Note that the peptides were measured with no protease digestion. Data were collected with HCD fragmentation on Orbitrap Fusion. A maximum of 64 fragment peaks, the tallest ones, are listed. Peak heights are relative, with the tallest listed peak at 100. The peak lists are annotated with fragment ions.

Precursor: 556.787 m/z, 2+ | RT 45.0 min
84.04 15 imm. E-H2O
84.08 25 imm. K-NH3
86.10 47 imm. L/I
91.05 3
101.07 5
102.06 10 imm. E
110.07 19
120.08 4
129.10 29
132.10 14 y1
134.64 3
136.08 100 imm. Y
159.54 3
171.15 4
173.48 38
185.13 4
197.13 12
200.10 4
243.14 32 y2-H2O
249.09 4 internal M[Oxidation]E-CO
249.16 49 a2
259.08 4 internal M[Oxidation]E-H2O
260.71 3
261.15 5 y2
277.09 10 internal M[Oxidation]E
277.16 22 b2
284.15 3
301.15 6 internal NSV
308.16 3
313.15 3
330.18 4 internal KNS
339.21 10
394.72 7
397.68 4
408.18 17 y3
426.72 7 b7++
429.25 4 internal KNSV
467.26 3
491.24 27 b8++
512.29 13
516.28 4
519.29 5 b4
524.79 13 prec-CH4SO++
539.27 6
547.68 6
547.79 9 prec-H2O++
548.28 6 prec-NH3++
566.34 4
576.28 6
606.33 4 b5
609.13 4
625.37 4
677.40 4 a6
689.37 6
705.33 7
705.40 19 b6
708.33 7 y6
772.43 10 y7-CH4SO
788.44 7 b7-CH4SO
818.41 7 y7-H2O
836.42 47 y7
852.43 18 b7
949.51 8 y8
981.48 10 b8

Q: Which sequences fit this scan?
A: YLKNSVM[Oxidation]EL
Posterior probability: 0.99

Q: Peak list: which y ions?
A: y1, y2, y3, y6, y7 and y8.

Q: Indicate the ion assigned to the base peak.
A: m/z 136.08 = imm. Y; the immonium ion of tyrosine.